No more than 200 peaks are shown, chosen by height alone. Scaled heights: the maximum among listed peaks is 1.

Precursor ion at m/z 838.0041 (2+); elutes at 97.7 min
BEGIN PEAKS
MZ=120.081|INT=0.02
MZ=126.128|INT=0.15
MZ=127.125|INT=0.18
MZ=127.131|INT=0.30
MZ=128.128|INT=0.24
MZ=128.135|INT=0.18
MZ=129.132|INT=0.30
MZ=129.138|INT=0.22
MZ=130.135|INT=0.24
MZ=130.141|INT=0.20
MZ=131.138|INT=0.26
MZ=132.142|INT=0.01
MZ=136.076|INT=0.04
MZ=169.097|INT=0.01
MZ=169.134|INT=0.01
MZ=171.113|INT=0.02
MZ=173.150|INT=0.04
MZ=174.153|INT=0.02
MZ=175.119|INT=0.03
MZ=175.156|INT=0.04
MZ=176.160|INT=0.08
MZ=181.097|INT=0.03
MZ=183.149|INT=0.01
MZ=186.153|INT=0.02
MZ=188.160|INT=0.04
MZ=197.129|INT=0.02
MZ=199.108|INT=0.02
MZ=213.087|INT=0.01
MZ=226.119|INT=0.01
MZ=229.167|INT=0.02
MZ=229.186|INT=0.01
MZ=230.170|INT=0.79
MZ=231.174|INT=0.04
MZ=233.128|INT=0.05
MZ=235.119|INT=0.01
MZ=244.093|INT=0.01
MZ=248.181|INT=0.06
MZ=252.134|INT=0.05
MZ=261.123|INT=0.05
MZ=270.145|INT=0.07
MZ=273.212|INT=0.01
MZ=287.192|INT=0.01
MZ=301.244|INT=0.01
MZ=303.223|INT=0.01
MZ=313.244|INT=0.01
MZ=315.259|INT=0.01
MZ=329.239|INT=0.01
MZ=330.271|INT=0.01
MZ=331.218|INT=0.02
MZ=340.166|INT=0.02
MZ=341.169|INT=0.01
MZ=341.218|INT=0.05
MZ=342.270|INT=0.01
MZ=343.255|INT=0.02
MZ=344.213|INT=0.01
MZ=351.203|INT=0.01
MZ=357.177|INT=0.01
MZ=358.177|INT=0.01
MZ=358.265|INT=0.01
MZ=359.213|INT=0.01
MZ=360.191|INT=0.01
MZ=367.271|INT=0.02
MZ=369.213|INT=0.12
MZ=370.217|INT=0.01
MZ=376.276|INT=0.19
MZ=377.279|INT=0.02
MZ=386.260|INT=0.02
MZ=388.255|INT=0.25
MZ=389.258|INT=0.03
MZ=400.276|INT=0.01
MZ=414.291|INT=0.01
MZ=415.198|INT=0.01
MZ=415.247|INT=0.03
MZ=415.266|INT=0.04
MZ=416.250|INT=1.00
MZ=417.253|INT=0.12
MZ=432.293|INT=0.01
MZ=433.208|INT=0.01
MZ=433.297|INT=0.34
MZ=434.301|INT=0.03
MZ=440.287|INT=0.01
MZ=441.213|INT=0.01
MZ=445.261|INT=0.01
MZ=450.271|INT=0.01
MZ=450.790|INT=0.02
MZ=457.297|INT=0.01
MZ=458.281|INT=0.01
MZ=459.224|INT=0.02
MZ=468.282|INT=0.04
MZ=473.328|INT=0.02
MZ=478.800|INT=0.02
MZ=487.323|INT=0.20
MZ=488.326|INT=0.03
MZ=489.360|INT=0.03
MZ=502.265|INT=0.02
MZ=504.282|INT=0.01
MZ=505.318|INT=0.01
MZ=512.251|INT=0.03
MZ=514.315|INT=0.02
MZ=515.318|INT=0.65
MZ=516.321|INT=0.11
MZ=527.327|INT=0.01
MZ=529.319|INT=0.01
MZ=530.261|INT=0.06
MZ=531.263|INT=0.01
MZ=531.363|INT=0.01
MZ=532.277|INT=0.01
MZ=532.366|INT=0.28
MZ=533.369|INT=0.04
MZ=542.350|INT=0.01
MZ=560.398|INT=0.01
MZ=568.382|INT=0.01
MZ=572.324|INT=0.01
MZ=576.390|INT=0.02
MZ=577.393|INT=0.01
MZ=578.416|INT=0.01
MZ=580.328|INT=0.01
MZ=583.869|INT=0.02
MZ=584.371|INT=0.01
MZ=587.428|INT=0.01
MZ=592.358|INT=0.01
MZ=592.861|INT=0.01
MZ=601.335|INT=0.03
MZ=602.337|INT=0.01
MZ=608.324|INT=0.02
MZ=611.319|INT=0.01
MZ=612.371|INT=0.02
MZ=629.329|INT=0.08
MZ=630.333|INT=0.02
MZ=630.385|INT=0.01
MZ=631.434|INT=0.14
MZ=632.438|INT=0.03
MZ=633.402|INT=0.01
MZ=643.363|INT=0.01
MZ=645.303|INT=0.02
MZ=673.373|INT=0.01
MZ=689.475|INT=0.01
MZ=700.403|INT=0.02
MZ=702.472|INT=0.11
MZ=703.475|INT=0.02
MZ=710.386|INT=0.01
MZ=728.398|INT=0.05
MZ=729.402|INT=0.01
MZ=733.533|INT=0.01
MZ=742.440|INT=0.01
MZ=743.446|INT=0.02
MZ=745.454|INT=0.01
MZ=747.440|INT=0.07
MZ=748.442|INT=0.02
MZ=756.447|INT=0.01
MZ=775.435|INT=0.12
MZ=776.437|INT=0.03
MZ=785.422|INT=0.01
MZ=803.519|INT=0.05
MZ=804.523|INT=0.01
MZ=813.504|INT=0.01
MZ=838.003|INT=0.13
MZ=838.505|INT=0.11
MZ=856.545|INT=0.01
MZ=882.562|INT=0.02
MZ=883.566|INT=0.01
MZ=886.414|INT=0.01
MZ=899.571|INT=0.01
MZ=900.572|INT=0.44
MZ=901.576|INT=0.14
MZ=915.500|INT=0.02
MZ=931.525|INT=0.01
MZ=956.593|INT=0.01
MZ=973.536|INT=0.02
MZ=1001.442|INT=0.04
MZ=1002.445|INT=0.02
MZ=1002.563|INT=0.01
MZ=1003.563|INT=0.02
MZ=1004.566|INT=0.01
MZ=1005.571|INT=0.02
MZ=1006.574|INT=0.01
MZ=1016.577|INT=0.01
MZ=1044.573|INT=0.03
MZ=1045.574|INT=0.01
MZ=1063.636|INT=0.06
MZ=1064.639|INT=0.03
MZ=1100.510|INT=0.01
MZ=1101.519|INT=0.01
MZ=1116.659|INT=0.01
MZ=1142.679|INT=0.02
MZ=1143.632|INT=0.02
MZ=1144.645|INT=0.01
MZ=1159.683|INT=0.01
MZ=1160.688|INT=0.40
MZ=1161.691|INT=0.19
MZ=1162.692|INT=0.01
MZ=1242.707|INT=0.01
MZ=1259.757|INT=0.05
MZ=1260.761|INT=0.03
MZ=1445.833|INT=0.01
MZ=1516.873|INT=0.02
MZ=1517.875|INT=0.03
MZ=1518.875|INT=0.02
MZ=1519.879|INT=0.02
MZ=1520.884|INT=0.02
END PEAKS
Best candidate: [TMT6plex]-WVPYPTAVVGK[TMT6plex]
Estimated probability: 0.99
Modified residues: a TMT 6/10/11-plex tag on the N-terminus and a TMT 6/10/11-plex tag on K11; Theoretical neutral mass: 1673.9911 Da; Backbone bonds with an ion: 10 of 10; Species: Drosophila melanogaster; Measured neutral mass: 1673.994 Da; Order taken from the database: none
Peaks accounted for: reporter ion at 126.128, reporter ion at 127.125, reporter ion at 127.131, reporter ion at 128.128, reporter ion at 128.135, reporter ion at 129.132, reporter ion at 129.138, reporter ion at 130.135, reporter ion at 130.141, reporter ion at 131.138, reporter ion isotope at 132.142, imm(Y) at 136.076, VP-CO internal at 169.134, AV internal at 171.113, PT-H2O internal at 181.097, VP internal at 197.129, PT internal at 199.108, whole tag at 230.170, whole tag isotope at 231.174, PY-CO internal at 233.128, PTA-H2O internal at 252.134, PY internal at 261.123, PTA internal at 270.145, PYP internal at 358.177, y1-H2O at 358.265, VPY internal at 360.191, PTAV internal at 369.213, PTAV internal isotope at 370.217, y1 at 376.276, y1 isotope at 377.279, a1 at 388.255, a1 isotope at 389.258, b1 at 416.250, b1 isotope at 417.253, YPTA internal at 433.208, y2 at 433.297, y2 isotope at 434.301, y7^2 at 450.790, PYPT internal at 459.224, PTAVV internal at 468.282, a2 at 487.323, a2 isotope at 488.326, b2 at 515.318, b2 isotope at 516.321, PYPTA internal at 530.261, PYPTA internal isotope at 531.263, y3 at 532.366, y3 isotope at 533.369, b3 at 612.371, PYPTAV internal at 629.329, PYPTAV internal isotope at 630.333, y10^2 at 630.385, y4 at 631.434, y4 isotope at 632.438, y5 at 702.472, y5 isotope at 703.475, a4 at 747.440, a4 isotope at 748.442, b4 at 775.435, b4 isotope at 776.437, y6 at 803.519, y6 isotope at 804.523, precursor^2 at 838.003, precursor^2 isotope at 838.505, y7-H2O at 882.562, y7-H2O isotope at 883.566, y7 at 900.572, y7 isotope at 901.576, b6 at 973.536, a7 at 1016.577, b7 at 1044.573, b7 isotope at 1045.574, y8 at 1063.636, y8 isotope at 1064.639, y9-H2O at 1142.679, b8 at 1143.632, b8 isotope at 1144.645, y9 at 1160.688, y9 isotope at 1161.691, y9 2nd isotope at 1162.692, b9 at 1242.707, y10 at 1259.757, y10 isotope at 1260.761

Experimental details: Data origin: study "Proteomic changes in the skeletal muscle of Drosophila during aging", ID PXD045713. Taxon: Drosophila melanogaster. Conditions of this sample: run type: fraction series; strain: w1118; material: thorax (skeletal muscle), male; mixed conditions: age 1 week and 8 weeks; fraction: 15. Proteins were cut into peptides with trypsin. Instrument: Orbitrap Fusion (fragmentation by HCD).